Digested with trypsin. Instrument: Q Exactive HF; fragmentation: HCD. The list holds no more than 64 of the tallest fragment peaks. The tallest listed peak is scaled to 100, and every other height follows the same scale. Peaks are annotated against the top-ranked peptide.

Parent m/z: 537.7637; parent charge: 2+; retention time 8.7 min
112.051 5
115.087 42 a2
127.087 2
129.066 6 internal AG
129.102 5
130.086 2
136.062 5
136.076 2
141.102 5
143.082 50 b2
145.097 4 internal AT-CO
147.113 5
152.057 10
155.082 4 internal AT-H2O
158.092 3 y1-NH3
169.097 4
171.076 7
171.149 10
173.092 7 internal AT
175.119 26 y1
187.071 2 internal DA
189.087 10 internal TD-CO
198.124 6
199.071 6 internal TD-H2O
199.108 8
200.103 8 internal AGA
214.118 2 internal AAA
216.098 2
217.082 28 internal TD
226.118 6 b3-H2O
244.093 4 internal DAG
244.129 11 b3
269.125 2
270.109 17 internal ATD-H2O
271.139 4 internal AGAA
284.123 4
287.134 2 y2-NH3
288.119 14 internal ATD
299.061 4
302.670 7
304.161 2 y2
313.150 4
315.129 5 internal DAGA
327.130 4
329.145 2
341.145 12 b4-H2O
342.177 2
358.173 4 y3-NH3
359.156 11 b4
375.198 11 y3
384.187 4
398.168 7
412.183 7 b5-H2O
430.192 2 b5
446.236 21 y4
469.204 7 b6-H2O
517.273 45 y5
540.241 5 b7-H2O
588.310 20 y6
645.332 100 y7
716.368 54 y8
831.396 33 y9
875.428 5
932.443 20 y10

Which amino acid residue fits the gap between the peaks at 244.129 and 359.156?
Observed 115.027, residue mass 115.027, matched to aspartate (D).

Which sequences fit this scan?
AATDAGAAAAER [99%]